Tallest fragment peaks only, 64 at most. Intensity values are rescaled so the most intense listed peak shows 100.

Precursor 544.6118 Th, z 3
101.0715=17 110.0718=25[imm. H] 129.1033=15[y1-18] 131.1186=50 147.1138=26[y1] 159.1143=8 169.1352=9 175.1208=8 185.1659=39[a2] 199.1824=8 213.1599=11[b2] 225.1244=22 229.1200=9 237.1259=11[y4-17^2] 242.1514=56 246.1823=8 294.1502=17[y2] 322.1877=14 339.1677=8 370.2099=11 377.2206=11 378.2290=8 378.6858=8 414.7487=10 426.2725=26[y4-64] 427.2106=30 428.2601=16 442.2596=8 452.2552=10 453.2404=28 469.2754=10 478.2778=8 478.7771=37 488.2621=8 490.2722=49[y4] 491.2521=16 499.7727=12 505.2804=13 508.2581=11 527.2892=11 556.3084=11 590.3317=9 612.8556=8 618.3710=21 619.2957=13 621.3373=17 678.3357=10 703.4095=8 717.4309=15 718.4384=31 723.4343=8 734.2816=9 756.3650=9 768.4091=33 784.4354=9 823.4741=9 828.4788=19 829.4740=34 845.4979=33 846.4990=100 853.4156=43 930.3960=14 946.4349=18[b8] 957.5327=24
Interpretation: VIGMHFM(ox)NPVPVM(ox)K
Posterior probability: 60%
Next best: VIGM(ox)HFMNPVPVM(ox)K 30%
Protein match: 3-hydroxybutyryl-CoA dehydrogenase (DEACI_1117, A0A8S0WMD1); Location: 134-147
Likely also present: AGLRKEEVDLLVPHQANMR, charge 4, m/z 544.80; its peaks: y1 at 175.1208, b3 at 242.1514, y6 at 756.3650, b7 at 784.4354, y7 at 853.4156

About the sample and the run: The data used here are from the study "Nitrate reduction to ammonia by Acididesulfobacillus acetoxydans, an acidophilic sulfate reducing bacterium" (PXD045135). The sample was prepared from Acididesulfobacillus acetoxydans. Conditions of this sample: strain: DSM 29876; material: cells; medium: anoxic basal medium with glycerol and yeast extract; time: mid-exponential phase; treatment: nitrate as electron acceptor (20 mM nitrate). The peptides come from proteins digested with trypsin. MS instrument: Orbitrap Exploris 480 | fragmentation: HCD.